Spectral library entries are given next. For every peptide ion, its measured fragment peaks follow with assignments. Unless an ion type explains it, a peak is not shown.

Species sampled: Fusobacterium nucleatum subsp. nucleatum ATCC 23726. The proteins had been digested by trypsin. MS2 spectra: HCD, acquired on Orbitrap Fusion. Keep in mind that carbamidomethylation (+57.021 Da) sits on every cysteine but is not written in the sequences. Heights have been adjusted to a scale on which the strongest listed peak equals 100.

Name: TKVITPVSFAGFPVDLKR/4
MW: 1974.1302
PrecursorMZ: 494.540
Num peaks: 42
169.134 14 internal PV-28
175.119 11 y(1)
185.166 3 internal VI-28
191.119 5 internal FA-28
197.129 6 internal PV
207.114 33 internal SF-28
213.160 2 internal VI
215.140 3 internal IT
219.114 6 internal FA
230.151 6 b(2)
235.109 14 internal SF
276.136 8 internal FAG
284.163 4 internal PVS
303.215 3 y(2)
306.147 4 internal SFA
311.210 3 b(3)-18
311.701 5 b(6)-18^2
312.158 4 internal PVD
320.707 14 b(6)^2
329.220 5 b(3)
363.169 5 internal SFAG
364.229 56 y(6)^2
416.300 15 y(3)
437.763 6 y(7)^2
442.305 6 b(4)
466.278 5 y(8)^2
501.793 9 y(9)^2
514.300 3 y(4)-17
525.343 13 b(5)-18
531.328 24 y(4)
543.354 18 b(5)
618.843 3 y(11)^2
630.397 17 y(5)
640.403 5 b(6)
710.426 4 y(6)-17
727.450 100 y(6)
739.479 4 b(7)
808.497 4 b(8)-18
826.507 4 b(8)
874.517 7 y(7)
931.540 23 y(8)
1002.576 18 y(9)
Assignment confidence: firm